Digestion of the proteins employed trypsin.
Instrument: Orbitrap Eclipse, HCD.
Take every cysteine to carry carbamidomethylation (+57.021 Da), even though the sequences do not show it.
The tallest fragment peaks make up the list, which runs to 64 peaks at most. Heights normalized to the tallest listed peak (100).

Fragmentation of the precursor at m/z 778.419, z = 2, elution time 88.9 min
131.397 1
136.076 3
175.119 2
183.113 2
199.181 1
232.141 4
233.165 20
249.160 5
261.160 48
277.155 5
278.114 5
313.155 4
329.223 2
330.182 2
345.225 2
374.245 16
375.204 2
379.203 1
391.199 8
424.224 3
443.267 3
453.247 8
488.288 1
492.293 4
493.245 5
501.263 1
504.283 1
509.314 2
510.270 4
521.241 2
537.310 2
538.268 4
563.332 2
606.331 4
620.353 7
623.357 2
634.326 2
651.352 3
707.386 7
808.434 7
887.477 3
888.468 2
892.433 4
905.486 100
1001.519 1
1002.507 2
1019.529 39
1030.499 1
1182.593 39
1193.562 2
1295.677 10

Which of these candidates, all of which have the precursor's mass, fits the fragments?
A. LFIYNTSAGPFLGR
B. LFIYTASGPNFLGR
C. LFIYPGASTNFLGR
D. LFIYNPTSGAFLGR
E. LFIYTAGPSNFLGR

LFIYNPTSGAFLGR, option D. Matches (b and y ions) = 14 for A, 13 for B, 13 for C, 18 for D and 13 for E.

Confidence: almost certain
Explained peaks:
175.119,y1
232.141,y2
345.225,y3
492.293,y4
563.332,y5
620.353,y6
707.386,y7
808.434,y8
905.486,y9
453.247,y9++
1019.529,y10
510.270,y10++
1182.593,y11
1295.677,y12
261.160,b2
374.245,b3
537.310,b4
651.352,b5
887.477,y9-H2O
888.468,y9-NH3
1001.519,y10-H2O
1002.507,y10-NH3
501.263,y10-H2O++
634.326,b5-NH3
233.165,a2
509.314,a4
623.357,a5
249.160,internal-IY-CO
277.155,internal-IY
278.114,internal-YN
391.199,internal-IYN
424.224,internal-FIY
538.268,internal-FIYN
136.076,immonium Y